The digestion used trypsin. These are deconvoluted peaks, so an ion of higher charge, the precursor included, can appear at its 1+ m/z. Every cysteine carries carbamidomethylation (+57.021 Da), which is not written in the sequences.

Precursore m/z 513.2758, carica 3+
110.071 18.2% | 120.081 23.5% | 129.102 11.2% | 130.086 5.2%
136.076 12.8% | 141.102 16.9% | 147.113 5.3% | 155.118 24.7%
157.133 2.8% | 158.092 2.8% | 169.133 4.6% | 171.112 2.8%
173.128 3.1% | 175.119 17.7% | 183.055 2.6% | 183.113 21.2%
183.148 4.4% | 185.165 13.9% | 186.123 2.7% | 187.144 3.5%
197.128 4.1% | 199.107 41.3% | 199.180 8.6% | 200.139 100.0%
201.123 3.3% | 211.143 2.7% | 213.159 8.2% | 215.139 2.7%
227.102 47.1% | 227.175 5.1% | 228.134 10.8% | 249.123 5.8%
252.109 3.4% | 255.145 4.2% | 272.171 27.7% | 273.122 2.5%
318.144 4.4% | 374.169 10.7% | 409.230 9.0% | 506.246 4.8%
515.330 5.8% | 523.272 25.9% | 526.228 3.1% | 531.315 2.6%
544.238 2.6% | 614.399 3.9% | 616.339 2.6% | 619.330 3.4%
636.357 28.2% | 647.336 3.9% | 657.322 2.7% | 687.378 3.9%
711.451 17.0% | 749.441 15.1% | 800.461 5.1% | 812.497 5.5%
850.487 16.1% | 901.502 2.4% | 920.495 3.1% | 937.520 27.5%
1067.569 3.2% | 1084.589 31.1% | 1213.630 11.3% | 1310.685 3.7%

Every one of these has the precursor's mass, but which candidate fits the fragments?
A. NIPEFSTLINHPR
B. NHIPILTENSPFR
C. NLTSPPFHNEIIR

A: NIPEFSTLINHPR.

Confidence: 0.99
Fragment ions: 110.071 is Imm-H, 120.081 is Imm-F, 158.092 is y1-NH3, 175.119 is y1, 183.148 is IP-CO internal, 187.144 is TL-CO internal, 197.128 is TL-H2O internal, 199.107 is PE-CO internal, 199.180 is LI-CO internal, 200.139 is a2, 211.143 is IP internal, 215.139 is TL internal, 227.102 is PE internal, 227.175 is LI internal, 228.134 is b2, 252.109 is NH internal, 255.145 is y2-NH3, 272.171 is y2, 374.169 is PEF internal, 409.230 is y3, 506.246 is y4-NH3, 523.272 is y4, 619.330 is y5-NH3, 636.357 is y5, 647.336 is y11-NH3++, 749.441 is y6, 850.487 is y7, 920.495 is y8-NH3, 937.520 is y8, 1067.569 is y9-NH3, 1084.589 is y9, 1213.630 is y10, 1310.685 is y11